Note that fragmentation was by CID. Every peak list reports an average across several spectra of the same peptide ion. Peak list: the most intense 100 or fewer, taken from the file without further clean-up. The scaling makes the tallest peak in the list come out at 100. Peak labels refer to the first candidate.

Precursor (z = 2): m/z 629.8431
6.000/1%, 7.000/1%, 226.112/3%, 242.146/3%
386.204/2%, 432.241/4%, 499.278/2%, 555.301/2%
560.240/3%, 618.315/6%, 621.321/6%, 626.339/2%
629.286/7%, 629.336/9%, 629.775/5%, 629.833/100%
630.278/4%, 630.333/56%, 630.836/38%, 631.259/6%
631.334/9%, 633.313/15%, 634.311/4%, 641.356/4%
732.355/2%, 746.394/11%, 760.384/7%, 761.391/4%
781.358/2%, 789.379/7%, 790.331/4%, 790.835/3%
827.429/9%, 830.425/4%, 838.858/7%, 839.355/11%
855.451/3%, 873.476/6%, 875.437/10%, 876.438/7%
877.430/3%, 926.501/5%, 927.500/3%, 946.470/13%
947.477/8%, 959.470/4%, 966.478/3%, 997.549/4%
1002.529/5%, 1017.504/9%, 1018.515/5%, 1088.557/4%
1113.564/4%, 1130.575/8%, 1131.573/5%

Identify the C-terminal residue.
It is lysine (K).

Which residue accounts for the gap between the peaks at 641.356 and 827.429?
Gap: 186.073 | Match: tryptophan (W) | Residue mass: 186.079

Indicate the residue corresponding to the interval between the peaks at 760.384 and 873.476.
The match is leucine or isoleucine (L/I): gap 113.092, residue mass 113.084.

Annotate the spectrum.
y4: 432.241
y5 +W: 618.315
y7 +AA: 760.384
y8 +L: 873.476
y10 +EQ: 1130.575
b3 +KEQ: 386.204
b4 +L: 499.278
b6 +AA: 641.356
b7 +W: 827.429
b8 +V: 926.501
b9 +A: 997.549
y8-18: 855.451
y10-17: 1113.564
parent-17(2+): 621.321
parent(2+): 629.833
parent(2+) isotope: 630.333
parent(2+) 2nd isotope: 630.836
parent(2+) 3rd isotope: 631.334
y7 isotope: 761.391
b8 isotope: 927.500
y10 isotope: 1131.573

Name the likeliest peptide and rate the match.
{"KEQLAAWVADK": 0.99}

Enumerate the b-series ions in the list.
b3, b4, b6, b7, b8 and b9.

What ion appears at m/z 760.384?
Identity of m/z 760.384: y7 - the last 7 residues (AAWVADK), charge 1+.

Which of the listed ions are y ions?
y4, y5, y7, y8 and y10.